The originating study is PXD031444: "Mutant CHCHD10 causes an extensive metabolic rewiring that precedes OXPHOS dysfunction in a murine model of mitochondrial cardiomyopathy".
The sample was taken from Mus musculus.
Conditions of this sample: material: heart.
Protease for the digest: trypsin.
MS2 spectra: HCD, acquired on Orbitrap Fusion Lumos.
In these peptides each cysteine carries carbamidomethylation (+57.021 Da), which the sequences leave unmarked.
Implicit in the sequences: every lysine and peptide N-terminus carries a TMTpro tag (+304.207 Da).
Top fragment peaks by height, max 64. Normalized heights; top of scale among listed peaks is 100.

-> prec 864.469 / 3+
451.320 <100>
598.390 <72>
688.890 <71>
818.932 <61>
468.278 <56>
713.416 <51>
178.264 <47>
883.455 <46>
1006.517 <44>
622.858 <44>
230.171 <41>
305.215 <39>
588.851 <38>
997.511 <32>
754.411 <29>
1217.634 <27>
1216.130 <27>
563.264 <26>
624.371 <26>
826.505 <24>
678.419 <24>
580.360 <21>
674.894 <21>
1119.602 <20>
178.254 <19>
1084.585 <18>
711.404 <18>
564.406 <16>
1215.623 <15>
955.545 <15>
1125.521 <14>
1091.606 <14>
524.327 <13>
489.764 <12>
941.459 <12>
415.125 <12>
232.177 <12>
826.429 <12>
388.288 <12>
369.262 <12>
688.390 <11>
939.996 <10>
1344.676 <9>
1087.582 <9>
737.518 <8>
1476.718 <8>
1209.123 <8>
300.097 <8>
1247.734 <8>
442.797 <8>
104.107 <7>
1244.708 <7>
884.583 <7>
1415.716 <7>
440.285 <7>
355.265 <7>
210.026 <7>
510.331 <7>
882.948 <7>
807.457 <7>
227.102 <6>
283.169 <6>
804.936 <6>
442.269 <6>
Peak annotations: whole tag at 305.215; b1++ at 369.262; b2++ at 442.797; y1+ at 451.320; b3++ at 524.327; b4++ at 588.851; y2+ at 598.390; b5++ at 624.371; b6++ at 688.890; y3+ at 713.416; b1+ at 737.518; b7++ at 754.411; b8++ at 818.932; y4+ at 826.505; b9++ at 883.455; b2+ at 884.583; b10++ at 939.996; y5+ at 955.545; b11++ at 997.511; y6+ at 1084.585; y7+ at 1215.623; b5+ at 1247.734; y8+ at 1344.676; y9+ at 1415.716
Potential peptides:
1. KFYEAEMEELDFK (0.99)
Formula: C101[13C]21H186N18[15N]6O34S | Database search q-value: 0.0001 | Precursor neutral mass: 2590.385 Da | Stretches of unproven order: none